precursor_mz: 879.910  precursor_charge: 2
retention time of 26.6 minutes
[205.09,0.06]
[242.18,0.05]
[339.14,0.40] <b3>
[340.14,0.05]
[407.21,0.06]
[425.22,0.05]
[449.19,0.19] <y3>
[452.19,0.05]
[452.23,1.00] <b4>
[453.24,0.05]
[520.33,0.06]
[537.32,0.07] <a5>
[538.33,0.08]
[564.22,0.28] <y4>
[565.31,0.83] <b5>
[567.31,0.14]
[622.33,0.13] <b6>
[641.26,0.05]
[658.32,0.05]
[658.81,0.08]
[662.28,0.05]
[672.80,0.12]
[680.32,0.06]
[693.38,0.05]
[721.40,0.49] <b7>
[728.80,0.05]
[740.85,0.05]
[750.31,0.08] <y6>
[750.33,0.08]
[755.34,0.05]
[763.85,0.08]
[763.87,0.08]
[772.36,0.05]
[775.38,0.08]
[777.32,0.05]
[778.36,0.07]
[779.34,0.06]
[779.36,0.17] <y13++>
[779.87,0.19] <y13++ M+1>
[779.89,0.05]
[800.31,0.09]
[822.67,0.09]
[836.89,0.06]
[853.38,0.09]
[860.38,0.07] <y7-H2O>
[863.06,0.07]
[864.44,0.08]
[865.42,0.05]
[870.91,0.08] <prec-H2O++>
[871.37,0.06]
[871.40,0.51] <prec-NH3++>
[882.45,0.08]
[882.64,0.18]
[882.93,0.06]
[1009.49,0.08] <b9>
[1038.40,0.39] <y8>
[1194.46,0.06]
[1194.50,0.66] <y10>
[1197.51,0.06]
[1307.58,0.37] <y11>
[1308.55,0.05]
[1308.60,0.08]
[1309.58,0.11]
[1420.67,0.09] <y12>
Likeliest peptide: SNHLIGVC(+57.02)QSVDNC(+57.02)R (confidence 0.99)
Mods: carbamidomethylation on C8 and carbamidomethylation on C14
Elemental formula: C69H115N25O25S2
Theoretical neutral mass: 1757.7937 Da
Matched intensity: 66%
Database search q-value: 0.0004
Observed mass: 1757.805 Da
Order not fixed by the main ion series: S1-N2, C8-Q9, S10-V11, N13-R15

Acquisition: The sample derives from Adineta vaga. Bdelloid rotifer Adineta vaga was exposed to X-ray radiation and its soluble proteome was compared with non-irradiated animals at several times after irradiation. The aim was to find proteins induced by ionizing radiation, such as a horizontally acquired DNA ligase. Conditions of this sample: material: whole animal soluble protein extract. Digestion was done with trypsin. MS used: timsTOF Pro.